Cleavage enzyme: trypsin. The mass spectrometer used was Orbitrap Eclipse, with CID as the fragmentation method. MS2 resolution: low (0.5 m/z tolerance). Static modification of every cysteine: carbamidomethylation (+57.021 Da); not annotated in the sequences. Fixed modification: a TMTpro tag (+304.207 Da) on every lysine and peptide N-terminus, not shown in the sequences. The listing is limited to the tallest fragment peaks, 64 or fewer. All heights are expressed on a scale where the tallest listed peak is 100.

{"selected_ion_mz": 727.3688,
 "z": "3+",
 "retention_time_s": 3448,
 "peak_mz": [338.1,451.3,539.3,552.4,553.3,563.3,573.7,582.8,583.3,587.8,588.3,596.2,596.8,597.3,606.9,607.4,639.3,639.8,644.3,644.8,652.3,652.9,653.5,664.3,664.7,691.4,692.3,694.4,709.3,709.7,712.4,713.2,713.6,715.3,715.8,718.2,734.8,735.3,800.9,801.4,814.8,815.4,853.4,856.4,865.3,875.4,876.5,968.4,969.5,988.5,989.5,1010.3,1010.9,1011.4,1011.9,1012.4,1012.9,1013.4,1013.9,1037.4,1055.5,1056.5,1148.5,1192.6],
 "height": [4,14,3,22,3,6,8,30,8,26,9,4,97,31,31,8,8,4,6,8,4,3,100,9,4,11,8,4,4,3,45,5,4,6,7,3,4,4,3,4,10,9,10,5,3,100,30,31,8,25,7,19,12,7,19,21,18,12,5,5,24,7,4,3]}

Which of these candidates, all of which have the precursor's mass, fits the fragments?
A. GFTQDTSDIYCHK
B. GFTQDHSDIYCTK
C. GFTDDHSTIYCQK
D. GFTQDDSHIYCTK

Candidate D.

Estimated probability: 0.99
Fragment ions: b9^2 (653.5); y4 (875.4); b8^2 (596.8); y3 (712.4); b6 (968.4); y7^2 (606.9); y4+i (876.5); b8-H2O^2 (587.8); y5 (988.5); b7 (1055.5); y2 (552.4); y1 (451.3); b5 (853.4); b11^2 (814.8); y8^2 (664.3); b6+i (969.5); y5+i (989.5); b7+i (1056.5); y6^2 (563.3); b9-H2O^2 (644.3); b12-H2O^2 (856.4); y3+i (713.2); b7-H2O (1037.4); b10^2 (734.8); y3-H2O (694.4); b8 (1192.6); b12^2 (865.3); y2+i (553.3)